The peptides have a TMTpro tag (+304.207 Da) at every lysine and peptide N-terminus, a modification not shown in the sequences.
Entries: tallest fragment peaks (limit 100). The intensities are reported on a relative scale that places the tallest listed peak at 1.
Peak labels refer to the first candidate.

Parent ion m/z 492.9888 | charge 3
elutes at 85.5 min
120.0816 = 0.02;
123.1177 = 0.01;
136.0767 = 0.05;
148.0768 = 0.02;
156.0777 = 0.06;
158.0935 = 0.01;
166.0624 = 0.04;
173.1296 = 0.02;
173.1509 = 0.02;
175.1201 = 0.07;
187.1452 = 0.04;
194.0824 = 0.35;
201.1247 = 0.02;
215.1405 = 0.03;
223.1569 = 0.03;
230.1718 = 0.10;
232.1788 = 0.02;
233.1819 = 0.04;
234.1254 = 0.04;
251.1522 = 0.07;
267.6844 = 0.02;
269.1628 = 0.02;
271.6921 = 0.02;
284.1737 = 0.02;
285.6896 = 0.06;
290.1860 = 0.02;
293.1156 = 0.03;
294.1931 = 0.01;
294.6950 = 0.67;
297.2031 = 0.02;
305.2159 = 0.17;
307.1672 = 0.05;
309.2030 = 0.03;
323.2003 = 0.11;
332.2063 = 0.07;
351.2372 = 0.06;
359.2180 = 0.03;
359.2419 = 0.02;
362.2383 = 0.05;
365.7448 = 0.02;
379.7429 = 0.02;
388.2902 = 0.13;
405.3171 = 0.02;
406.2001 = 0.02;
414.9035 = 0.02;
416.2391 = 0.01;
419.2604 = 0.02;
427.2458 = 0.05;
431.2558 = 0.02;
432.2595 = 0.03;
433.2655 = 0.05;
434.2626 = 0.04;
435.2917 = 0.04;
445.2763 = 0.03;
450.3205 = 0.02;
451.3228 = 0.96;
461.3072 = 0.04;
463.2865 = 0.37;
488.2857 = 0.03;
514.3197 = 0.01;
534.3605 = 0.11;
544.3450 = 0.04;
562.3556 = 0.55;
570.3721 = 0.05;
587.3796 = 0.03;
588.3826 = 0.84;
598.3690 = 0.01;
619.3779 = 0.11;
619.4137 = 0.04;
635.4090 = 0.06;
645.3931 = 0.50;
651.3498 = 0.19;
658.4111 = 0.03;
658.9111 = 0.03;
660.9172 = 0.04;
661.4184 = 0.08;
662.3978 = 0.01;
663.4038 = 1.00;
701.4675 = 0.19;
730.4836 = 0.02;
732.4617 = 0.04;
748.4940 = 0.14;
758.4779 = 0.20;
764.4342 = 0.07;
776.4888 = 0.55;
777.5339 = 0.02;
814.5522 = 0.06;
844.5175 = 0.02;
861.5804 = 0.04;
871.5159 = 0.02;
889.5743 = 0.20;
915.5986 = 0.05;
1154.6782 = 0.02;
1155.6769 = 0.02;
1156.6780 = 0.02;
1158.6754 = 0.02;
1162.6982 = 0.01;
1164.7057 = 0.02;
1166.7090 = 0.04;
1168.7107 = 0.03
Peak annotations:
451.3228 y1
588.3826 y2
294.6950 y2++
701.4675 y3
351.2372 y3++
814.5522 y4
915.5986 y5
362.2383 b1
463.2865 b2
562.3556 b3
663.4038 b4
776.4888 b5
889.5743 b6
570.3721 y2-H2O
445.2763 b2-H2O
544.3450 b3-H2O
645.3931 b4-H2O
758.4779 b5-H2O
435.2917 a2
534.3605 a3
635.4090 a4
748.4940 a5
861.5804 a6
173.1296 int(TV-CO)
187.1452 int(TL-CO)
201.1247 int(TV)
215.1405 int(TL)
223.1569 int(LH-CO)
251.1522 int(LH)
305.2159 tag ion
Peptide candidates:
- GTVTLLHK (99%)
PTMs: only the fixed ones
Formula: C55[13C]14H119N13[15N]4O17
Calculated monoisotopic mass: 1475.9321 Da
Bond coverage: 7 of 7
Organism: Mus musculus
Observed mass: 1475.945 Da

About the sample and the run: Organism(s): Mus musculus. The sample: run type: fraction series; material: hippocampus; fraction: 14. The proteins underwent trypsin digestion. Precursors were fragmented using HCD; instrument: Orbitrap Exploris 480.